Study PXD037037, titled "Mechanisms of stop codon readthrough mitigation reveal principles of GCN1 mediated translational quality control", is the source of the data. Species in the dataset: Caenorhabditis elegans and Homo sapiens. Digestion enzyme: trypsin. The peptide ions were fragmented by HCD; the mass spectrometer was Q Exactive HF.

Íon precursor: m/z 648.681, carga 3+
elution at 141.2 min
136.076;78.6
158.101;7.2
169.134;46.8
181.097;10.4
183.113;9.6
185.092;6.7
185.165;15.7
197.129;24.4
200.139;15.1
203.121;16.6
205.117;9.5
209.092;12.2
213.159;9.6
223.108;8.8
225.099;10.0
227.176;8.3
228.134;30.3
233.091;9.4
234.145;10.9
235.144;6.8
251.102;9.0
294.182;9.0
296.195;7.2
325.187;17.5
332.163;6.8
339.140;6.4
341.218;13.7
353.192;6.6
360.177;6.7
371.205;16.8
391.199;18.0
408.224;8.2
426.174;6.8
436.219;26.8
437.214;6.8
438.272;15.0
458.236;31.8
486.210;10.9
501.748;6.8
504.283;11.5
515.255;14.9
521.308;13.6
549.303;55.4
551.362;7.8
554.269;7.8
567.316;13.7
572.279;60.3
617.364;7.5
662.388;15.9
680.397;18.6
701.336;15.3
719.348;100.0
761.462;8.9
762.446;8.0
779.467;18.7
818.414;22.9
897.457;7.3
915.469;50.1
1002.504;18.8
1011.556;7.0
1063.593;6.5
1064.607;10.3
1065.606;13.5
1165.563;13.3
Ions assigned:
y(7): 719.348
imm. Y: 136.076
y(6): 572.279
b(5)-H2O: 549.303
y(9): 915.469
internal PV-CO: 169.134
y(4): 458.236
internal LN: 228.134
b(4)-H2O: 436.219
internal PV: 197.129
y(8): 818.414
y(10): 1002.504
b(7): 779.467
b(6): 680.397
internal PLN: 325.187
y(3): 371.205
b(6)-H2O: 662.388
internal LV-CO: 185.165
y(7)-H2O: 701.336
internal LN-CO: 200.139
internal PLNI: 438.272
y(5): 515.255
internal LNI: 341.218
b(5): 567.316
y(11): 1165.563
b(2)-H2O: 209.092
y(2): 234.145
internal SH: 225.099
internal LV: 213.159
internal YS-H2O: 233.091
internal YS: 251.102
b(7)-H2O: 761.462
internal YS-CO: 223.108
internal IL: 227.176
b(7)-NH3: 762.446
y(6)-H2O: 554.269
y(9)-H2O: 897.457
b(9)-H2O: 1011.556
y(10)++: 501.748
y(7)++: 360.177
internal SP: 185.092
y(3)-H2O: 353.192
internal GGSH: 339.140
Possible peptides:
  EPLNILVYSPVFGGSHSK [secure]
PTMs: none | Formula: C90H138N22O26 | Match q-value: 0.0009 | Organism: Caenorhabditis elegans | Observed mass: 1943.021 Da | Cleavage: one end was not made by the enzyme | Residues whose order the peaks leave open: E1-I5, S17-K18